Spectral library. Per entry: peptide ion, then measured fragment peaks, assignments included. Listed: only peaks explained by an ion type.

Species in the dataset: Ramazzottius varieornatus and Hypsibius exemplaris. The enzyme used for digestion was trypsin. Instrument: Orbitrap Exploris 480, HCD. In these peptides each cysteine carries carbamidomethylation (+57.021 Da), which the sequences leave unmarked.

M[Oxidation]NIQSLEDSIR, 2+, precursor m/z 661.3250
175.119(10) y1
198.088(11) b2-CH4SO
245.059(9) b2-NH3
262.086(61) b2
311.173(16) b3-CH4SO
347.176(9) a3
358.144(11) b3-NH3
375.170(55) b3
375.235(17) y3
486.206(4) b4-NH3
490.261(13) y4
503.232(4) b4
619.304(19) y5
652.816(4) p-NH3²⁺
732.388(20) y6
801.414(4) y7-H2O
819.422(84) y7
929.469(19) y8-H2O
930.452(34) y8-NH3
947.481(100) y8
1060.564(37) y9
1157.573(4) y10-NH3
1174.612(9) y10
Confidence in the match: 0.99

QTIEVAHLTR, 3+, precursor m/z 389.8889
187.145(20) int TI-CO
213.087(21) b2-NH3
215.140(25) int TI
263.659(100) y4²⁺
276.168(47) y2
299.179(68) y5²⁺
348.714(25) y6²⁺
383.884(33) p-H2O³⁺
384.218(35) p-NH3³⁺
404.230(55) y7-H2O²⁺
413.233(60) y7²⁺
454.233(28) b4-H2O
526.310(59) y4
597.349(56) y5
696.416(34) y6
Confidence in the match: 0.99

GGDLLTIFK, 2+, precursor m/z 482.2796
115.050(52) b2
120.081(6) imm. F
129.102(20) y1-H2O
130.086(17) y1-NH3
147.113(38) y1
173.055(8) int GD
187.143(12) int LT-CO
199.181(8) int LL-CO
201.124(41) int DL-CO
215.139(20) int LT
227.176(7) int LL
229.119(10) int DL
230.077(82) b3
276.171(10) y2-H2O
286.140(4) int GDL
294.181(95) y2
310.213(25) int LLT-H2O
315.166(29) a4
328.224(15) int LLT
343.161(20) b4
362.209(5) int TIF
407.267(26) y3
508.313(82) y4
539.283(5) b6-H2O
603.388(10) y5-H2O
621.397(100) y5
734.483(34) y6
849.505(20) y7
Confidence in the match: 0.99

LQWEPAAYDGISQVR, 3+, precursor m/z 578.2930
159.092(4) imm. W
169.097(8) int PA
175.119(16) y1
207.112(9) int AY-CO
216.100(7) int SQ
225.124(5) b2-NH3
235.108(5) int AY
240.134(14) int PAA
242.150(34) b2
251.104(4) int YD-CO
257.161(7) y2-NH3
274.187(9) y2
279.098(17) int YD
316.129(10) int WE
336.120(7) int YDG
402.246(9) y3
403.197(7) int PAAY
428.228(8) b3
444.189(6) int QWE
484.222(4) int WEPA
489.278(100) y4
518.224(10) int PAAYD
557.272(27) b4
588.805(5) y11²⁺
602.366(14) y5
659.383(79) y6
725.355(10) b6
756.407(8) y7-H2O
774.411(64) y7
796.395(23) b7
919.465(6) y8-H2O
937.476(21) y8
990.509(4) y9-H2O
1008.505(15) y9
1131.503(6) b10
1176.605(6) y11
Confidence in the match: 0.99